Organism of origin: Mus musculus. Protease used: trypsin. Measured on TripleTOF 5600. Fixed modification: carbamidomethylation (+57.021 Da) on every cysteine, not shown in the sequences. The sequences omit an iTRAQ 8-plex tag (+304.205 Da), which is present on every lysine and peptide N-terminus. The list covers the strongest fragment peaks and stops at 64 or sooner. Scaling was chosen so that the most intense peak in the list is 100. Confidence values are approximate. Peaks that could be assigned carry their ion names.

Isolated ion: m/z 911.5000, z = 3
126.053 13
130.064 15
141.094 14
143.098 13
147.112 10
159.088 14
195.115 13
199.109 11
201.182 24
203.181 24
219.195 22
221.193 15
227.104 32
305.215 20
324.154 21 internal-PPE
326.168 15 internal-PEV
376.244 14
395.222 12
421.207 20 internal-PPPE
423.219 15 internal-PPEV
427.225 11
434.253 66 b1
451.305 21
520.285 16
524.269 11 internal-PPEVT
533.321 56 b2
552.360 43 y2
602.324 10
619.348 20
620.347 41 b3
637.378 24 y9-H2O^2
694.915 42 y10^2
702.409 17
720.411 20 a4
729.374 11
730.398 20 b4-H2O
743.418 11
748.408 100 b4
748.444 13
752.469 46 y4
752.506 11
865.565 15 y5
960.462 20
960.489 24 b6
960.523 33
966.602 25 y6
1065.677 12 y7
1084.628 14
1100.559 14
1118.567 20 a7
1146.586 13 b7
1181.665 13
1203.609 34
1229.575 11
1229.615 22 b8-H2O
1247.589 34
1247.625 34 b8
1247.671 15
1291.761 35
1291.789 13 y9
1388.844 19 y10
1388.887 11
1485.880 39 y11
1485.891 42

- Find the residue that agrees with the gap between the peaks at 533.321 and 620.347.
  It works out to 87.026, which fits serine (S) (residue mass 87.032).

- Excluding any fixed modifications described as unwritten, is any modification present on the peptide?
  No modifications to list.

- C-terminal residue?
  Lysine, symbol K.

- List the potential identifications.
  1) EVSQPDWTPPPEVTLSLTK, probability 0.99

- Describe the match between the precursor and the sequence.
  The m/z should be 911.5037 in theory, so the error is -4.1 ppm.